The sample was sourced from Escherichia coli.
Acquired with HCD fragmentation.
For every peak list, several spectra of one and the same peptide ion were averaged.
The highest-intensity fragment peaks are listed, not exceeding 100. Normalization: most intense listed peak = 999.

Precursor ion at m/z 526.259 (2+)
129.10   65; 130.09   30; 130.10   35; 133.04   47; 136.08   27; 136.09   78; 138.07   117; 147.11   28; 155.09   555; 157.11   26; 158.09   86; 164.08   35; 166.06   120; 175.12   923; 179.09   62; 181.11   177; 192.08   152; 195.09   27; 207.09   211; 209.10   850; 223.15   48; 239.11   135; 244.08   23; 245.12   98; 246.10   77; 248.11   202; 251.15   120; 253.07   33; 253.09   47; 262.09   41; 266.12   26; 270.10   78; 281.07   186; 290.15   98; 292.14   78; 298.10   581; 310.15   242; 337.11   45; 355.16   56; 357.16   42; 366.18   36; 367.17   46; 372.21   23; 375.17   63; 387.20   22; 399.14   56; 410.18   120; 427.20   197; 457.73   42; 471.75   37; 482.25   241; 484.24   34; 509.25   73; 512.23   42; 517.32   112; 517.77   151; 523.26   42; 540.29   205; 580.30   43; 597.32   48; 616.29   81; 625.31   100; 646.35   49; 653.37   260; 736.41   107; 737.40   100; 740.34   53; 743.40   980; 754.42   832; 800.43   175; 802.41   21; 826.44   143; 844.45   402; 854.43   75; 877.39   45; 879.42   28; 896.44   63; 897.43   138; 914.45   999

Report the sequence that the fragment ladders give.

Precursor (2+) at m/z 526.259: neutral mass 1050.503 Da.

We read the y series from the C-terminus, starting from water plus a proton (19.018):
y1 175.12: +156.10 = R
y2 290.15: +115.03 = D
y3 427.20: +137.05 = H
y4 540.29: +113.09 = L/I
y5 653.37: +113.08 = L/I
y6 754.42: +101.05 = T
y? 914.45: +160.03 = tentatively C + G, order unknown
Subtracting the last y ion from MH+: 137.06 = H

b series, read from the N-terminus, starting from a proton (1.007):
b? 298.10: +297.09 = a stretch of undetermined residues
b? 399.14: +101.04 = T
b? 512.23: +113.09 = L/I
b? 625.31: +113.08 = L/I
b? 877.39: +252.08 = tentatively D + H, order unknown
From the last b ion to the whole peptide (MH+, less water): 156.11 = R

Reading, N- to C-terminus: H[160.03 Da]TLLHDR (unresolved stretches are given as masses). Leu and Ile weigh the same, so both are written L.

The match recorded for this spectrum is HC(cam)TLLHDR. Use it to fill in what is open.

C(cam) accounts for the 160.03 gap (calc. 160.031).
Whole peptide: calculated 1050.503 Da, measured 1050.503.

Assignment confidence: firm
Peak labels:
mz,ion
133.04,imm(C(cam))
157.11,y1-H2O
158.09,y1-NH3
175.12,y1
223.15,int LH-CO
244.08,int C(cam)T-H2O
251.15,int LH
253.09,int HD
262.09,int C(cam)T
270.10,a2
290.15,y2
298.10,b2
357.16,int C(cam)TL-H2O
366.18,int LHD
375.17,int C(cam)TL
399.14,b3
410.18,y3-NH3
427.20,y3
457.73,y7++
484.24,a4
512.23,b4
523.26,y4-NH3
540.29,y4
597.32,a5
625.31,b5
653.37,y5
736.41,y6-H2O
737.40,y6-H2O isotope
754.42,y6
877.39,b7
896.44,y7-H2O
897.43,y7-NH3
914.45,y7